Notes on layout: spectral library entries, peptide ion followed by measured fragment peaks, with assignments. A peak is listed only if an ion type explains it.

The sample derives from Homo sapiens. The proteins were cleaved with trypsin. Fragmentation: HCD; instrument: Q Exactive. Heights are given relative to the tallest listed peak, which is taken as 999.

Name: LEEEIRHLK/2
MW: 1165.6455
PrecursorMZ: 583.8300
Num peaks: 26
102.055 99 Imm-E
110.071 297 Imm-H
129.102 476 y1-18
130.086 235 y1-17
147.113 350 y1
215.139 701 a2
243.134 475 b2
260.197 172 y2
397.256 89 y3
453.760 103 y7-18^2
454.233 175 b7^2
462.766 291 y7^2
518.282 156 y8-18^2
527.287 414 y8^2
574.824 193 precursor-18^2
666.440 320 y5
770.403 299 b6
795.483 295 y6
879.467 117 a7
906.514 142 y7-18
907.457 519 b7
924.524 999 y7
992.551 140 a8
1020.545 219 b8
1035.559 103 y8-18
1053.567 391 y8
Confidence: 99%

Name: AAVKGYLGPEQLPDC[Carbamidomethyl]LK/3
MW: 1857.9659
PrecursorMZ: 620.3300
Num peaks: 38
101.071 102 Imm-Q
102.055 98 Imm-E
115.087 69 a2
127.086 35 internal GP-28
129.102 214 y1-18
130.086 42 y1-17
143.081 54 b2
147.113 63 y1
155.081 67 internal GP
199.108 38 internal PE-28
213.087 38 internal PD
227.103 120 internal PE
240.098 59 internal EQ-18
258.108 43 internal EQ
284.124 84 internal GPE
316.657 140 y5^2
355.161 117 internal PEQ
373.117 180 internal PDC[Carbamidomethyl]
412.183 56 internal GPEQ
420.227 131 y3
428.222 33 y7-18^2
462.269 50 internal KGYL
486.200 95 internal LPDC[Carbamidomethyl]
493.770 34 b10^2
535.253 79 y4
541.766 37 y9-17^2
550.275 41 y9^2
590.326 83 b6
632.306 999 y5
703.413 154 b7
745.391 234 y6
760.434 461 b8
856.423 128 y7-17
873.446 113 y7
984.478 47 y8-18
986.528 126 b10
1002.491 57 y8
1114.588 106 b11
Confidence: 99%

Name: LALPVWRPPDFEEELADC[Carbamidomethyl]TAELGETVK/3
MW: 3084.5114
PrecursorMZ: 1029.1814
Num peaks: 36
130.086 68 y1-17
147.113 138 y1
157.133 299 a2
159.092 69 Imm-W
169.133 223 internal PV-28
185.128 999 b2
197.128 174 internal PV
246.181 83 y2
298.212 199 b3
347.229 228 y3
381.250 63 internal ALPV
476.271 100 y4
533.292 521 y5
539.308 250 internal PVWR
646.376 386 y6
715.292 58 internal PPDFEE
757.409 66 y7-18
775.420 290 y7
836.513 339 b7
840.424 133 b14^2
846.455 447 y8
947.503 420 y9
1107.533 463 y10
1125.509 162 y20^2
1145.645 63 b10
1203.559 80 y21^2
1222.560 905 y11
1275.588 63 y12-18
1293.597 776 y12
1296.599 142 y22^2
1346.137 72 y23^2
1385.652 106 y24-18^2
1394.659 879 y24^2
1406.682 192 y13
1535.727 62 y14
1679.845 121 b14
Confidence: 99%

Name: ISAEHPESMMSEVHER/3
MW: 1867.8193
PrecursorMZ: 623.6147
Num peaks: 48
102.055 98 Imm-E
104.053 423 Imm-M
110.071 658 Imm-H
173.128 280 a2
175.119 532 y1
183.113 92 b2-18
199.108 105 internal PE-28
201.123 187 b2
217.081 74 internal ES
221.114 113 y3^2
227.102 113 internal PE
235.119 85 internal HP
249.098 80 internal EH-18
254.150 73 b3-18
267.109 187 internal EH
270.648 113 y4^2
304.161 155 y2
314.134 83 internal PES
338.145 196 internal AEH
378.685 119 y6^2
424.192 66 y3-17
425.177 390 internal SAEH
441.220 454 y3
444.206 69 y7^2
510.266 147 a5
538.261 233 b5
540.288 451 y4
585.918 102 y15^3
666.288 298 y11^2
669.330 282 y5
725.813 214 y12-18^2
734.815 218 y12^2
756.362 997 y6
833.381 133 b8-18
834.857 164 y14^2
851.396 179 b8
878.373 753 y15^2
887.402 489 y7
964.418 151 b9-18
982.429 241 b9
1018.442 101 y8
1105.474 317 y9
1113.468 90 b10
1234.517 140 y10
1313.556 63 y11-18
1314.537 61 y11-17
1329.550 64 b12
1331.570 999 y11
Confidence: 99%

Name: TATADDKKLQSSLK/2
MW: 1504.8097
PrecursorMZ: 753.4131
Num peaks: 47
101.071 75 Imm-Q
129.102 443 y1-18
130.086 151 y1-17
145.097 526 a2
147.113 339 y1
173.092 608 b2
242.186 47 y2-18
244.129 52 internal DK
256.129 166 b3-18
260.197 148 y2
274.139 234 b3
288.119 116 internal TAD
327.166 165 b4-18
347.228 122 y3
403.146 130 internal TADD
434.260 230 y4
442.192 62 b5-18
460.202 79 b5
466.301 90 y8^2
523.814 129 y9^2
545.294 60 y5-17
557.220 62 b6-18
562.319 158 y5
575.231 103 b6
581.327 85 y10^2
616.845 282 y11^2
658.363 180 y12-18^2
667.368 999 y12^2
671.355 76 b13-18^2
675.403 317 y6
680.364 73 b13^2
702.887 236 y13^2
703.324 51 b7
744.405 700 precursor-18^2
785.483 58 y7-18
803.497 370 y7
831.419 104 b8
931.592 398 y8
944.503 133 b9
1046.618 323 y9
1072.556 120 b10
1143.637 48 y10-18
1159.596 57 b11
1161.645 427 y10
1232.682 339 y11
1333.730 292 y12
1359.706 52 b13
Confidence: 99%